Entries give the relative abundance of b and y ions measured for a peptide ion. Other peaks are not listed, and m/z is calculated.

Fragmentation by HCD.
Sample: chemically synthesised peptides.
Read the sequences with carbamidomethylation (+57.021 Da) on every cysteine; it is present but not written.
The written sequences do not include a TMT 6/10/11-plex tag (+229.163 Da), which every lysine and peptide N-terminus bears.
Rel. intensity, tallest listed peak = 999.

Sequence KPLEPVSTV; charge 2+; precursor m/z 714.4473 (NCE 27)
219.134 90 y(2)
306.166 70 y(3)
463.807 470 b(4)^2
502.287 260 y(5)
512.334 120 b(5)^2
561.868 999 b(6)^2
587.428 280 b(1)
605.384 629 b(7)^2
631.330 20 y(6)
655.908 539 b(8)^2
797.565 20 b(3)
841.467 70 y(8)
926.608 140 b(4)
1122.729 50 b(6)
1209.761 20 b(7)

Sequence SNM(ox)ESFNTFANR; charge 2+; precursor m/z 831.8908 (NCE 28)
175.119 999 y(1)
317.202 666 b(1)
431.245 333 b(2)
956.458 333 y(8)

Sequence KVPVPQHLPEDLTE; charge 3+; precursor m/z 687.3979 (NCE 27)
148.060 70 y(1)
249.108 230 y(2)
294.218 20 b(1)^2
343.752 110 b(2)^2
362.192 20 y(3)
441.812 150 b(4)^2
554.368 160 b(6)^2
587.428 10 b(1)
622.898 679 b(7)^2
679.440 999 b(8)^2
686.497 30 b(2)
703.314 250 y(6)
792.487 30 b(10)^2
816.399 30 y(7)
850.001 110 b(11)^2
882.618 40 b(4)
906.543 80 b(12)^2
957.067 10 b(13)^2
1107.729 20 b(6)
1178.569 10 y(10)

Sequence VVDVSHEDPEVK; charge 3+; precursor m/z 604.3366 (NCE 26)
351.223 90 y(4)^2
376.276 70 y(1)
433.750 110 b(6)^2
475.344 40 y(2)
498.272 250 b(7)^2
541.788 50 y(7)^2
543.334 80 b(3)
555.785 999 b(8)^2
585.304 20 y(8)^2
634.838 80 y(9)^2
642.402 20 b(4)
668.833 40 b(10)^2
701.440 420 y(4)
718.367 30 b(11)^2
729.434 60 b(5)
816.466 100 y(5)
866.493 10 b(6)
945.509 30 y(6)
1110.563 20 b(8)

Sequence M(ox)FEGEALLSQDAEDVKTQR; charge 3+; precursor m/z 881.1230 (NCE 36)
175.119 280 y(1)
303.178 60 y(2)
377.206 120 b(1)
381.245 50 y(4)^2
404.225 100 y(3)
430.779 829 y(5)^2
488.293 200 y(6)^2
524.274 40 b(2)
552.814 50 y(7)^2
588.333 999 y(8)^2
645.846 70 y(9)^2
653.317 80 b(3)
709.875 80 y(10)^2
753.391 200 y(11)^2
761.483 80 y(4)
809.934 140 y(12)^2
839.381 180 b(5)
866.476 100 y(13)^2
901.994 150 y(14)^2
910.418 360 b(6)
966.515 40 y(15)^2
975.578 130 y(6)
995.026 180 y(16)^2
1023.502 280 b(7)
1059.547 80 y(17)^2
1104.621 120 y(7)
1133.082 190 y(18)^2
1136.586 80 b(8)
1170.096 10 b(17)^2
1175.658 290 y(8)
1223.618 20 b(9)
1234.125 50 b(18)^2
1290.685 200 y(9)
1351.677 20 b(10)
1418.744 120 y(10)
1466.703 50 b(11)
1505.776 330 y(11)
1618.860 130 y(12)
1731.944 40 y(13)
1781.810 20 b(14)
1802.981 20 y(14)

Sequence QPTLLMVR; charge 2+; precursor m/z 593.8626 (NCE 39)
175.119 769 y(1)
274.187 70 y(2)
358.229 999 b(1)
405.228 60 y(3)
415.252 10 y(7)^2
455.282 20 b(2)
518.312 50 y(4)
556.329 170 b(3)
631.396 40 y(5)
669.413 310 b(4)
732.444 40 y(6)
782.497 310 b(5)
829.496 659 y(7)
913.538 140 b(6)
1012.606 50 b(7)

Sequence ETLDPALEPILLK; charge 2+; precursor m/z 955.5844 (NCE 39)
359.213 210 b(1)
376.276 340 y(1)
460.260 200 b(2)
489.360 190 y(2)
573.345 120 b(3)
602.444 160 y(3)
688.371 999 b(4)
715.528 20 y(4)
785.424 30 b(5)
812.581 340 y(5)
856.461 110 b(6)
941.623 60 y(6)
969.545 70 b(7)
1054.707 30 y(7)
1098.588 100 b(8)
1125.745 10 y(8)
1222.797 160 y(9)
1337.824 10 y(10)

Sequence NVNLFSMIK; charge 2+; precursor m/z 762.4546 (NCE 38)
344.213 999 b(1)
376.276 929 y(1)
443.282 440 b(2)
489.360 300 y(2)
557.324 639 b(3)
620.400 200 y(3)
670.409 370 b(4)
707.432 350 y(4)
817.477 220 b(5)
854.501 270 y(5)
904.509 190 b(6)
967.585 90 y(6)
1035.549 110 b(7)
1081.628 120 y(7)
1148.634 70 b(8)
1180.696 50 y(8)

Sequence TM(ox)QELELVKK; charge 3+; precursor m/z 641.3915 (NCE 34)
331.218 329 b(1)
367.270 291 y(2)^2
376.276 670 y(1)
416.805 329 y(3)^2
473.347 999 y(4)^2
478.253 89 b(2)
537.868 253 y(5)^2
594.410 670 y(6)^2
606.312 89 b(3)
658.931 253 y(7)^2
722.961 253 y(8)^2
733.534 367 y(2)
735.354 190 b(4)
773.949 190 b(9)^2
796.478 190 y(9)^2
832.602 215 y(3)
848.439 101 b(5)
945.686 126 y(4)
977.481 152 b(6)
1074.729 76 y(5)

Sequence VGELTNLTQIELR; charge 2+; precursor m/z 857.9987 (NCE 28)
175.119 430 y(1)
288.203 999 y(2)
329.239 549 b(1)
386.260 100 b(2)
515.303 569 b(3)
530.330 90 y(4)
628.387 320 b(4)
658.388 100 y(5)
729.434 130 b(5)
759.436 190 y(6)
843.477 180 b(6)
872.520 90 y(7)
956.561 280 b(7)
986.563 170 y(8)
1057.609 200 b(8)
1087.611 280 y(9)
1185.668 230 b(9)
1200.695 380 y(10)
1298.752 200 b(10)
1329.737 80 y(11)
1386.759 490 y(12)
1427.794 490 b(11)
1540.878 130 b(12)

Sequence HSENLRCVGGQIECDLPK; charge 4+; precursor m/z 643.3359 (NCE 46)
237.168 160 y(2)^2
292.156 10 b(3)^2
349.177 40 b(4)^2
367.229 80 b(1)
376.192 10 b(7)^3
376.276 380 y(1)
405.719 20 b(5)^2
409.215 20 b(8)^3
428.222 10 b(9)^3
454.261 30 b(2)
473.328 999 y(2)
483.770 70 b(6)^2
563.785 40 b(7)^2
583.304 40 b(3)
586.413 60 y(3)
613.319 30 b(8)^2
641.830 60 b(9)^2
670.341 150 b(10)^2
697.347 50 b(4)
701.440 20 y(4)
734.370 260 b(11)^2
735.372 80 y(17)^3
790.912 20 b(12)^2
810.431 30 b(5)
855.433 20 b(13)^2
861.470 10 y(5)
992.962 10 b(15)^2
1339.674 10 b(10)

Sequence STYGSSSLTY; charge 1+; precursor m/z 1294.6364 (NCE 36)
182.081 40 y(1)
283.129 60 y(2)
317.202 779 b(1)
418.250 999 b(2)
581.313 699 b(3)
638.335 879 b(4)
725.367 829 b(5)
812.399 869 b(6)
899.431 909 b(7)
1012.515 200 b(8)
1113.562 120 b(9)

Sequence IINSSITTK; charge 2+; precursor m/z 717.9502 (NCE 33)
343.254 999 b(1)
376.276 400 y(1)
456.338 529 b(2)
477.323 250 y(2)
570.381 280 b(3)
578.371 509 y(3)
657.413 170 b(4)
691.455 200 y(4)
744.445 250 b(5)
778.487 230 y(5)
857.529 220 b(6)
865.519 250 y(6)
958.577 120 b(7)
979.562 450 y(7)
1059.625 70 b(8)
1092.646 529 y(8)